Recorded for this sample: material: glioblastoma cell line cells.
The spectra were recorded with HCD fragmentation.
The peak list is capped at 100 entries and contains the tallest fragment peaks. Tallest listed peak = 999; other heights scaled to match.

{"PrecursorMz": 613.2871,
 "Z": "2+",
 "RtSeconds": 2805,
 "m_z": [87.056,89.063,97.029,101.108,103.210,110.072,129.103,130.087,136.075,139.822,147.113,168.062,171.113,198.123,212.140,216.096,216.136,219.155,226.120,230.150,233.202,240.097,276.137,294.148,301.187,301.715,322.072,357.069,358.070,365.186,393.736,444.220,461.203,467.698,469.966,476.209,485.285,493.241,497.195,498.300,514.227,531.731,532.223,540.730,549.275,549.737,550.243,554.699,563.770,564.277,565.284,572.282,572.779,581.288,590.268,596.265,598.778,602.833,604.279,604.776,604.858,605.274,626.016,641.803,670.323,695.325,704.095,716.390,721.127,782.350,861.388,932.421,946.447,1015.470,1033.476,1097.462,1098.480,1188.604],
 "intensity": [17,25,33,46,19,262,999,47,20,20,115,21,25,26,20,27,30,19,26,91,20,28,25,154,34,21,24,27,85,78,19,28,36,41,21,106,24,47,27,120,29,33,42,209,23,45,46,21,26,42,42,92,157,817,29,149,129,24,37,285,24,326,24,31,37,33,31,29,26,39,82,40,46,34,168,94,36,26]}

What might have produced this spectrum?
* KSNNSMAQAM(+15.99)K [0.99]

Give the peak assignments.
y1 (147.113); y2 (294.148); y3 (365.186); y4 (493.241); y5 (564.277); y6 (695.325); y7 (782.350); y10 (1097.462); b2 (216.136); b4 (444.220); b8 (861.388); b9 (932.421); y1-H2O (129.103); y1-NH3 (130.087); y2-CH4SO (230.150); y2-H2O (276.137); y3-CH4SO (301.187); y4-NH3 (476.209); y10-CH4SO (1033.476); y10-NH3++ (540.730); b2-H2O (198.123); b5-NH3 (514.227); a1 (101.108); prec-CH4SO++ (581.288); prec-H2O++ (604.279); prec-NH3++ (604.776); imm. N (87.056); prec-NH3++ 13C (605.274)

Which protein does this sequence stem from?
Charged multivesicular body protein 2a (CHMP2A, O43633), residues 94 to 104.

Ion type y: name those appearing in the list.
y1, y2, y3, y4, y5, y6, y7 and y10.

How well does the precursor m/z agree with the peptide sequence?
The calculated value is m/z 613.2868, and the resulting error is +0.5 ppm.

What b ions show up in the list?
b2, b4, b8 and b9.